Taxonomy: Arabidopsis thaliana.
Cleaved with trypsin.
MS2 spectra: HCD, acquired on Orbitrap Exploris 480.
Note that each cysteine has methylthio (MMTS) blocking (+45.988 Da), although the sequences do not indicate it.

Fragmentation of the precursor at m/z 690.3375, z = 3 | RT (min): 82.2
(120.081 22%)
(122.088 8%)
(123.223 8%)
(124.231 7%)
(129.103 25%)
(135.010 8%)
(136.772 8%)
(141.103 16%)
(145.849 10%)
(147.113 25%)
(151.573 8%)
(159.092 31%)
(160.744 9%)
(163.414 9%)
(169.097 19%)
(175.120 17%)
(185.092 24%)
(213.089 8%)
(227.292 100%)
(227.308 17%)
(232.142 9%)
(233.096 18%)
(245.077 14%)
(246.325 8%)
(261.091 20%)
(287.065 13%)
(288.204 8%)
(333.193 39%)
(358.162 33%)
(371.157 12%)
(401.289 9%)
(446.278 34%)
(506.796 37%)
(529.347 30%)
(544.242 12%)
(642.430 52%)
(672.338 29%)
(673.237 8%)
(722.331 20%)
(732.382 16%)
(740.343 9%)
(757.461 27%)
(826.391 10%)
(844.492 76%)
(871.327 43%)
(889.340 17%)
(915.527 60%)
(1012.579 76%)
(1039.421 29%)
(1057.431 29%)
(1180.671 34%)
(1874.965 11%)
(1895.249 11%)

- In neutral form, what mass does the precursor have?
  From (m/z − 1.00728) × 3 we get 2067.991 Da.

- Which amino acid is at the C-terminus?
  R (arginine).

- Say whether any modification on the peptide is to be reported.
  The answer is no.

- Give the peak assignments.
  int PA-CO = 141.103, int PA = 169.097, y1 = 175.120, a2 = 233.096, b2 = 261.091, int HC = 287.065, y2 = 288.204, int PASD = 371.157, y3 = 401.289, y9(2+) = 506.796, y4 = 529.347, y5 = 642.430, b6-H2O = 722.331, b6 = 740.343, y6 = 757.461, y7 = 844.492, b7-H2O = 871.327, b7 = 889.340, y8 = 915.527, y9 = 1012.579, b9-H2O = 1039.421, b9 = 1057.431, y11 = 1180.671

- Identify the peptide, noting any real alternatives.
  EMIQTHCPAPASDIQILR, near certain, 99%